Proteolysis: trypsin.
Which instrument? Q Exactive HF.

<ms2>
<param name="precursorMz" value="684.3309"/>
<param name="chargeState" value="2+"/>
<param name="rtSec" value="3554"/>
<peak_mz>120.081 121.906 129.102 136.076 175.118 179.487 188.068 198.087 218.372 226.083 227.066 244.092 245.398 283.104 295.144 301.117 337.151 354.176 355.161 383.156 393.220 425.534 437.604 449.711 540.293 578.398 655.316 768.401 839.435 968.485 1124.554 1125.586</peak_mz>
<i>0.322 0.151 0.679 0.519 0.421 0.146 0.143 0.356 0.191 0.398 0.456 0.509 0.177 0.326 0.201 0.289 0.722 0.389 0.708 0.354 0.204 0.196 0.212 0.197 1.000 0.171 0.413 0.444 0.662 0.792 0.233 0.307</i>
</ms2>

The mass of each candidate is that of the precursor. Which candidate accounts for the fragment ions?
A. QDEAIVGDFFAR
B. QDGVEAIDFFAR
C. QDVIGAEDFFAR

Result: B, QDGVEAIDFFAR. How many b and y ions match? 6 for A, 10 for B and 6 for C.

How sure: 99%
Ions assigned: 540.293 is y4, 968.485 is y8, 839.435 is y7, 244.092 is b2, 227.066 is b2-17, 768.401 is y6, 175.118 is y1, 655.316 is y5, 226.083 is b2-18, 383.156 is b4-17, 283.104 is b3-18, 120.081 is imm(F), 301.117 is b3, 1124.554 is y10, 393.220 is y3, 295.144 is internal FF